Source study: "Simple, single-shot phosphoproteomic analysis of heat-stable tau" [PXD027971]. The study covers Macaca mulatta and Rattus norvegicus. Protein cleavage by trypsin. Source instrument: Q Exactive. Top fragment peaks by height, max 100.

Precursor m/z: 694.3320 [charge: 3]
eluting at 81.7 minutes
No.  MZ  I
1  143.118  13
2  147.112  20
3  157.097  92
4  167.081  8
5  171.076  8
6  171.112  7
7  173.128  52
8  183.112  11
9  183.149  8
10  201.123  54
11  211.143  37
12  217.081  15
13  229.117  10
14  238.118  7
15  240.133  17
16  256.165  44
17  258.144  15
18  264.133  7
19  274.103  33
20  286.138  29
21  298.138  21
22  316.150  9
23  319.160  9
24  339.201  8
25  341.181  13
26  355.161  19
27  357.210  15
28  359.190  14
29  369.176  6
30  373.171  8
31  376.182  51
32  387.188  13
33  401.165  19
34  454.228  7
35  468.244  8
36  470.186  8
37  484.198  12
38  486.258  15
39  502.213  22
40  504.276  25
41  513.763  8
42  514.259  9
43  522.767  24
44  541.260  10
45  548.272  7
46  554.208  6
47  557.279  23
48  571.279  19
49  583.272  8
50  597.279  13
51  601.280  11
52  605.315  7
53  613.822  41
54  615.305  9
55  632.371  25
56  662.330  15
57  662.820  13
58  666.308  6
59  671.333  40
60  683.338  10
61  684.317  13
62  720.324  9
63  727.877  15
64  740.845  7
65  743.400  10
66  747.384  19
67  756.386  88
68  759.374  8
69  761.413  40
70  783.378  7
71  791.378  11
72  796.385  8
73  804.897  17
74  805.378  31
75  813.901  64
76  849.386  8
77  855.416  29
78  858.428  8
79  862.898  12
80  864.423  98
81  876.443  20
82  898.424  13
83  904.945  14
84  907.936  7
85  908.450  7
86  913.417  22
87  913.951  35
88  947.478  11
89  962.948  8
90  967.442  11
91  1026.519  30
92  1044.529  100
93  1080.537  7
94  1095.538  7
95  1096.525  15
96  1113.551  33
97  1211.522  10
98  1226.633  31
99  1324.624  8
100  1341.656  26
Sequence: GVVTN[Deamidated]GLDLS[Phospho]PADEKKGGDK - 90%
Mods: deamidation on N5 and phosphorylation on S10; Molecular formula: C84H142N23O36P; Calculated mass: 2079.9725 Da; Precursor mass error: +0.8 ppm; Matched intensity: 75%; Backbone bonds with an ion: 16 of 19; Order not shown by the fragments: G1-V2, G6-L7, G18-D19
Interpreted peaks: int(GL-CO) at 143.12 | y1 at 147.11 | b2 at 157.10 | int(GL) at 171.11 | int(VT-CO) at 173.13 | int(VT-H2O) at 183.11 | int(VT) at 201.12 | int(TN[Deamidated]) at 217.08 | int(LD) at 229.12 | int(EK-H2O) at 240.13 | b3 at 256.17 | int(EK) at 258.14 | int(TN[Deamidated]G) at 274.10 | int(N[Deamidated]GL) at 286.14 | int(VTN[Deamidated]-H2O) at 298.14 | int(VTN[Deamidated]) at 316.15 | y3 at 319.16 | b4-H2O at 339.20 | int(DEK-H2O) at 355.16 | b4 at 357.21 | int(DEK) at 373.17 | y4 at 376.18 | int(TN[Deamidated]GL) at 387.19 | int(N[Deamidated]GLD) at 401.17 | b5-H2O at 454.23 | y5 at 504.28 | y10-H2O++ at 513.76 | y10-NH3++ at 514.26 | y10++ at 522.77 | int(PADEK) at 541.26 | y11-H3PO4++ at 557.28 | y12-H3PO4++ at 613.82 | y6 at 632.37 | y13-H3PO4++ at 671.33 | y13++ at 720.32 | y14-H3PO4++ at 727.88 | y7-H2O at 743.40 | y15-H3PO4++ at 756.39 | y7 at 761.41 | y15++ at 805.38 | y16-H3PO4++ at 813.90 | y8-H2O at 858.43 | y16++ at 862.90 | y17-H3PO4++ at 864.42 | y8 at 876.44 | y17++ at 913.42 | y18-H3PO4++ at 913.95 | y9 at 947.48 | y18++ at 962.95 | y10-H2O at 1026.52 | y10 at 1044.53 | y11-H3PO4 at 1113.55 | y11 at 1211.52 | y12-H3PO4 at 1226.63 | y12 at 1324.62 | y13-H3PO4 at 1341.66